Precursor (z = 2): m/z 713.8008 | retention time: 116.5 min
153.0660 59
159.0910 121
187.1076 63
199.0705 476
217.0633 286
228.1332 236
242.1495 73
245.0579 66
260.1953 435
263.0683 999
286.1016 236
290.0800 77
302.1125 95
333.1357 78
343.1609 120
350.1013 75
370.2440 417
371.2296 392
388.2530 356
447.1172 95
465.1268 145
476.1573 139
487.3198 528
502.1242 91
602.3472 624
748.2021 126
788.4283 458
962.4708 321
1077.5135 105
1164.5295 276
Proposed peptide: M[Oxidation]DSDC[Propionamide]WDVQLK
Estimated probability: 0.90
Calculated monoisotopic mass: 1425.5905 Da
Error: -2.4 ppm
Matched intensity: 89%
Bond coverage: 8 of 10
Measured neutral mass: 1425.587 Da
Order not fixed by the main ion series: M1-D2, L10-K11
Identified fragments: 159.0910 is immonium W; 199.0705 is b2-CH4SO; 228.1332 is int VQ; 242.1495 is int QL; 245.0579 is b2-H2O; 260.1953 is y2; 263.0683 is b2; 286.1016 is b3-CH4SO; 290.0800 is int DC[Propionamide]; 302.1125 is int WD; 343.1609 is int DVQ; 350.1013 is b3; 370.2440 is y3-H2O; 371.2296 is y3-NH3; 388.2530 is y3; 447.1172 is b4-H2O; 465.1268 is b4; 476.1573 is int DC[Propionamide]W; 487.3198 is y4; 602.3472 is y5; 788.4283 is y6; 962.4708 is y7; 1164.5295 is y9

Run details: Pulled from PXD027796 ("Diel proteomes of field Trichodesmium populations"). Peptides were generated by digestion with trypsin. Which instrument? Q Exactive HF.